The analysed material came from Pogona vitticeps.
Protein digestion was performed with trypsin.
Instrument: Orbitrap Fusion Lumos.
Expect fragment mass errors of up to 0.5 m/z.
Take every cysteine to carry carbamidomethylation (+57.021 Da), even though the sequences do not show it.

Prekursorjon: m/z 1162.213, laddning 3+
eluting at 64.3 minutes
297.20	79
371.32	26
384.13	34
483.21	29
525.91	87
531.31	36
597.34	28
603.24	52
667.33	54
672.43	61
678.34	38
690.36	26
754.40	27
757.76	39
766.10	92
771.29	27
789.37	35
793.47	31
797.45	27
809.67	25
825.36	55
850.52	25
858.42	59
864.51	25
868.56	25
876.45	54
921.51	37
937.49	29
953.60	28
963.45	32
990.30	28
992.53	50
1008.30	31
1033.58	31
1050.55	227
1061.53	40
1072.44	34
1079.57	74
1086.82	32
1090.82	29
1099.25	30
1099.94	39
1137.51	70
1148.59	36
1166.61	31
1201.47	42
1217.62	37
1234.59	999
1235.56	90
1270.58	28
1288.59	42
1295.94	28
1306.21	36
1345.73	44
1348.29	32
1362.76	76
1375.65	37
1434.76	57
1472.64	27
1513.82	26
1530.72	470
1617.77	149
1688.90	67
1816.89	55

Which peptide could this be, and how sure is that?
{"WDTEAWSPVESPSPVGAASPAQPSPGAFFCPVR": "99%"}

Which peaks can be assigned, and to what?
371.32 y3, 531.31 y4, 678.34 y5, 825.36 y6, 953.60 y8, 1050.55 y9, 525.91 y9^2, 1137.51 y10, 1234.59 y11, 1362.76 y12, 1530.72 y14, 766.10 y14^2, 1617.77 y15, 1688.90 y16, 1816.89 y18, 1099.25 y22^2, 603.24 b5, 789.37 b6, 876.45 b7, 1072.44 b9, 1201.47 b10, 1288.59 b11, 1472.64 b13, 1033.58 y9-NH3, 1217.62 y11-NH3, 1345.73 y12-NH3, 1513.82 y14-NH3, 771.29 b6-H2O, 858.42 b7-H2O, 1270.58 b11-H2O, 1235.56 y11 M+1

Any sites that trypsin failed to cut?
None were missed.

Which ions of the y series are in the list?
y3, y4, y5, y6, y8, y9, y10, y11, y12, y14, y15, y16, y18 and y22.